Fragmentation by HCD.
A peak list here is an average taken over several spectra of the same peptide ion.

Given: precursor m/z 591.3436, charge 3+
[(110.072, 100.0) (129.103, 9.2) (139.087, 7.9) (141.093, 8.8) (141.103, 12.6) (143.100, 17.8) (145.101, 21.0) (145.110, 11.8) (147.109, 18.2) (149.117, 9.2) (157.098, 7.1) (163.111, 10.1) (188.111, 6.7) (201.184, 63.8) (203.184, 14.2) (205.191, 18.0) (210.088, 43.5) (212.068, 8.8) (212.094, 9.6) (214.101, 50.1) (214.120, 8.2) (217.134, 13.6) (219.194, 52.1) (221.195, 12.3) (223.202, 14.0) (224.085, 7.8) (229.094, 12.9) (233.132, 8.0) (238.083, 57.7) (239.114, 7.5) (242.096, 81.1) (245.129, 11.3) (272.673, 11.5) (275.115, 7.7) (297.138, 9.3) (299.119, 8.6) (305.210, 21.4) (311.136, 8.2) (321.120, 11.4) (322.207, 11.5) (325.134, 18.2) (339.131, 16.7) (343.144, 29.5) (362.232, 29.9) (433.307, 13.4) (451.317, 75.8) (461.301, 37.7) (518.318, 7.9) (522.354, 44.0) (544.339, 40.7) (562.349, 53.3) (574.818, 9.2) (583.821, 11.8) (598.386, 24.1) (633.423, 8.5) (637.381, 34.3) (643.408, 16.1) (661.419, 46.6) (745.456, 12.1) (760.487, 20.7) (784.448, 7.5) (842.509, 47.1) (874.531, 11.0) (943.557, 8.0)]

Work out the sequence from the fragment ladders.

Taking the precursor at m/z 591.3436 with its charge of 3+, we get a neutral mass of 1771.009 Da.

We read the y series from the C-terminus, starting from water plus a proton (19.018):
y1 451.317: +432.299 = K(+304.21)
y2 522.354: +71.037 = A
y3 637.381: +115.027 = D
y4 784.448: +147.067 = F
From the final y ion to the full peptide (MH+): 987.57 = an unread stretch

From the N-terminus, the b series, with one proton (1.007) as its origin:
b1 362.232: +361.225 = G with the terminal +304.21
b2 461.301: +99.069 = V
b3 562.349: +101.048 = T
b4 661.419: +99.070 = V
b5 760.487: +99.068 = V
b6 874.531: +114.044 = N

Across the two ladders, b 874.531 to the complement of y 784.448: 114.04 = N

Answer: the peptide is (+304.21)-GVTVVNNFDAK(+304.21), with calculated mass 1771.009 Da.

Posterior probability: 99%
Fragment assignments: y1 451.317, y2 522.354, y3 637.381, y4 784.448, b1 362.232, b2 461.301, b3 562.349, b4 661.419, b5 760.487, b6 874.531, b3-H2O 544.339, b4-H2O 643.408, a2 433.307, a4 633.423, intact tag 305.210